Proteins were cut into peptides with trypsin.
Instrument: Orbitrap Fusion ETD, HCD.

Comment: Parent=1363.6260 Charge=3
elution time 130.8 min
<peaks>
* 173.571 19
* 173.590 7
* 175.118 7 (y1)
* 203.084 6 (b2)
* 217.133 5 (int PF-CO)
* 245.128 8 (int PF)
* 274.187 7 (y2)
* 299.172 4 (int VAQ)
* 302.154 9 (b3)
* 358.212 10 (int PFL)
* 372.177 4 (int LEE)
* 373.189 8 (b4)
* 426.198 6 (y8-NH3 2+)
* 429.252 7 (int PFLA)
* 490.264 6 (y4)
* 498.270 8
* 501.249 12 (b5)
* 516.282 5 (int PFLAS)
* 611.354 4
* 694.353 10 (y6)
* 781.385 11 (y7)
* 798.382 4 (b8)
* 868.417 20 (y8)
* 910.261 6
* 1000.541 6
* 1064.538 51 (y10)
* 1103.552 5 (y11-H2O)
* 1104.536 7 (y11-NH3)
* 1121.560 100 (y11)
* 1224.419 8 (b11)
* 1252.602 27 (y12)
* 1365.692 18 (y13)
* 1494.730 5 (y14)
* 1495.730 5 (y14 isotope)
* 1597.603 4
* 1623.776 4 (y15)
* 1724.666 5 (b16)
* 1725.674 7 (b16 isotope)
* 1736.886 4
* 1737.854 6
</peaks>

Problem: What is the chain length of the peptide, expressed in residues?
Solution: It has 38 residues.

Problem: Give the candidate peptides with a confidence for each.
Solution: AMVAQPAEQC(mmts)C(mmts)GESVQPFLASILEELMGPVSSGFSEVR
Confidence: very strong, 99%

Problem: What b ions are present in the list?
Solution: b2, b3, b4, b5, b8, b11 and b16.

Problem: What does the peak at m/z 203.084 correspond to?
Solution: m/z 203.084 is identified as b2, representing the first 2 residues (AM), charge 1+.

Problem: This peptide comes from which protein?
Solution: Protein Niban 1 (Niban1, Q3UW53), residues 328 to 365.

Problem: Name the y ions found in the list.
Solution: y1, y2, y4, y6, y7, y8, y10, y11, y12, y13, y14 and y15.